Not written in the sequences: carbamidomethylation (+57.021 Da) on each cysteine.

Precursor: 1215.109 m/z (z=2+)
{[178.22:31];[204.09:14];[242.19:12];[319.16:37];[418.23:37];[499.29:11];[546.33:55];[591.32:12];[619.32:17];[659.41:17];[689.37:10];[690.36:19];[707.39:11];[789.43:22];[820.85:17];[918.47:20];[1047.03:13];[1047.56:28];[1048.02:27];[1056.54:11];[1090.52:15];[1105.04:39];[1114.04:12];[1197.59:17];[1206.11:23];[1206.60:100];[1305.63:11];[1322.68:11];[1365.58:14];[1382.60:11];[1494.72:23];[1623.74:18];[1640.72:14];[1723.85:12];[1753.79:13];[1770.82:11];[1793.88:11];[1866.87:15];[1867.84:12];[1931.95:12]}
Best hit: QLKEHAVEGDCDFQLLKVN(+0.98)GK
P(correct): 75%
Close rivals: none in contention
Precursor neutral mass: 2428.203 Da
Matched peaks: y3 (319.16), y4 (418.23), y5 (546.33), y6 (659.41), y11 (1322.68), y13 (1494.72), y16 (1793.88), b4 (499.29), b6 (707.39), b12 (1382.60), b15 (1770.82), b5-17 (619.32), b6-18 (689.37), b6-17 (690.36), b7-17 (789.43), b8-17 (918.47), b10-17 (1090.52), b12-17 (1365.58), b14-17 (1640.72), b14-17(2+) (820.85), b15-17 (1753.79), b16-17 (1866.87), b18-18(2+) (1047.03), b19-17(2+) (1105.04), precursor-18(2+) (1206.11), precursor-17(2+) (1206.60), internal LK (242.19)

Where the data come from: The sample was obtained from Macaca mulatta. Sample conditions: material: depleted plasma; health: cortical injury of primary motor cortex; time: 14 days after injury (before second infusion). The peptides result from digestion with trypsin. Spectra were acquired by HCD fragmentation; the instrument was Orbitrap Fusion Lumos.